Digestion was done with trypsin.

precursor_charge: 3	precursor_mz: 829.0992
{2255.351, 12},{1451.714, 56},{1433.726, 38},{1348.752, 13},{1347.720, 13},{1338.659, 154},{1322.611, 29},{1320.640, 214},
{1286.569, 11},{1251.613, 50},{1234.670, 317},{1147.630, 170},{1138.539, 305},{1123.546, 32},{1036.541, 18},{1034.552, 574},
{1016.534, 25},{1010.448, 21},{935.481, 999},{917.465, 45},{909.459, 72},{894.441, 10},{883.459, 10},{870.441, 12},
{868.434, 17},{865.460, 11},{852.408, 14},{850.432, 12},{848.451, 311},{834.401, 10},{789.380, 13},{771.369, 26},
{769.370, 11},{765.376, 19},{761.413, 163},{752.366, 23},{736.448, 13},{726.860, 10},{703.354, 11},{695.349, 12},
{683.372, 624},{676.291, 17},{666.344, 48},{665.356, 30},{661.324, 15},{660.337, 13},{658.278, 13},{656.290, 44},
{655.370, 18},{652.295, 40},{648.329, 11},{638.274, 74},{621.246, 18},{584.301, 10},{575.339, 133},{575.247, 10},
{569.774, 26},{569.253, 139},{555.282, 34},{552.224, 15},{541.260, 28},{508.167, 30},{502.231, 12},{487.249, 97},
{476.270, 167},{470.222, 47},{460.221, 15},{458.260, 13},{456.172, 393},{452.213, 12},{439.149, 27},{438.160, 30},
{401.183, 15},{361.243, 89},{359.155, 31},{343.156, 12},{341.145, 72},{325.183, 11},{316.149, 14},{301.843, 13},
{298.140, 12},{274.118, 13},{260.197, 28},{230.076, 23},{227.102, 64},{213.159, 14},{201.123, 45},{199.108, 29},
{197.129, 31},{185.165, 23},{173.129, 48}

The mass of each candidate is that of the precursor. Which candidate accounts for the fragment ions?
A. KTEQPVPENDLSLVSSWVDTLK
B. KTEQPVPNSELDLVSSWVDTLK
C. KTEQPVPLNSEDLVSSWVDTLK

The answer is A.

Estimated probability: 0.99
Marked peaks:
  260.197 y(2) +LK
  361.243 y(3) +T
  476.270 y(4) +D
  575.339 y(5) +V
  761.413 y(6) +W
  848.451 y(7) +S
  935.481 y(8) +S
  1034.552 y(9) +V
  1147.630 y(10) +L
  1234.670 y(11) +S
  487.249 b(4)
  584.301 b(5) +P
  683.372 b(6) +V
  909.459 b(8) +PE
  1138.539 b(10) +ND
  569.774 b(10)++
  1251.613 b(11) +L
  1338.659 b(12) +S
  1451.714 b(13) +L
  458.260 y(4)-H2O
  917.465 y(8)-H2O
  1016.534 y(9)-H2O
  470.222 b(4)-NH3
  665.356 b(6)-H2O
  666.344 b(6)-NH3
  1320.640 b(12)-H2O
  661.324 b(12)-NH3++
  1433.726 b(13)-H2O
  173.129 LS-CO internal
  185.165 LV-CO internal
  197.129 PV internal
  199.108 PE-CO internal
  201.123 LS internal
  213.159 LV internal
  227.102 PE internal
  230.076 ND internal
  274.118 SW internal
  298.140 DLS-H2O internal
  316.149 DLS internal
  325.183 QPV internal
  341.145 PEN internal
  359.155 TEQ internal
  401.183 WVD internal
  456.172 PEND internal
  460.221 VSSW internal
  502.231 WVDT internal
  569.253 PENDL internal
  652.295 PVPEND internal
  656.290 PENDLS internal